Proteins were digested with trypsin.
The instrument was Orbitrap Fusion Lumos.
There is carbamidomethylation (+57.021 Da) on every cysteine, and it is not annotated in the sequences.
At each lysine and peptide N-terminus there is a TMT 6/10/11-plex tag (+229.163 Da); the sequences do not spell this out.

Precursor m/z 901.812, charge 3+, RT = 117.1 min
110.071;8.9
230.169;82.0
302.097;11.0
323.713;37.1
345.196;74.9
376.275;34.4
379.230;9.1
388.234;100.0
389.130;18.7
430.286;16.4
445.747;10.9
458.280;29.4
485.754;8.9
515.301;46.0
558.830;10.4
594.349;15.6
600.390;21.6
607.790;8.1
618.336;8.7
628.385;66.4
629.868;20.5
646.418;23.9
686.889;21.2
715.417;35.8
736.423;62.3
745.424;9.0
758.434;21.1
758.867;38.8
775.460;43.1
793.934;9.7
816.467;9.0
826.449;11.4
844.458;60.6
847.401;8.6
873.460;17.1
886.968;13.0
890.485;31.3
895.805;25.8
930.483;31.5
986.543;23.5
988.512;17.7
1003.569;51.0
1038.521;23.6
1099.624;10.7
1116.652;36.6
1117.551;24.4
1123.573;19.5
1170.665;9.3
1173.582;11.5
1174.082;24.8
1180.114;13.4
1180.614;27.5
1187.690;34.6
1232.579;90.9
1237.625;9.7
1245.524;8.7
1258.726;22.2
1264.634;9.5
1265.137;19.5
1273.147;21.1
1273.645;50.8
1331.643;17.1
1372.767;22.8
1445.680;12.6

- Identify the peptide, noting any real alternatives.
  - DLGLSESGEDVNAAILDEGGRK | 99%

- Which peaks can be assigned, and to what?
  376.28 y1 +K, 646.42 y4 +GGR, 323.71 y4^2, 775.46 y5 +E, 388.23 y5^2, 890.49 y6 +D, 445.75 y6^2, 1003.57 y7 +L, 1116.65 y8 +I, 558.83 y8^2, 1187.69 y9 +A, 594.35 y9^2, 1258.73 y10 +A, 629.87 y10^2, 1372.77 y11 +N, 686.89 y11^2, 736.42 y12^2 +V, 793.93 y13^2 +D, 886.97 y15^2 +GE, 930.48 y16^2 +S, 1038.52 y18^2 +SE, 1123.57 y20^2 +GL, 1180.11 y21^2 +L, 345.20 b1 +D, 458.28 b2 +L, 515.30 b3 +G, 628.39 b4 +L, 715.42 b5 +S, 844.46 b6 +E, 988.51 b8 +SG, 1117.55 b9 +E, 1232.58 b10 +D, 1331.64 b11 +V, 1445.68 b12 +N, 758.43 y5-17, 379.23 y5-18^2, 873.46 y6-17, 986.54 y7-17, 1099.62 y8-17, 1170.67 y9-17, 826.45 b6-18, 430.29 a2, 600.39 a4, 816.47 a6, 895.81 parent-18^3, 302.10 internal GED, 389.13 internal SGED, 230.17 tag ion, 1180.61 y21^2 iso1

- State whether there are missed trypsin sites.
  1 in total, after R21.

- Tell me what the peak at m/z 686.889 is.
  m/z 686.889 is y11^2: the last 11 residues (NAAILDEGGRK), charge 2+.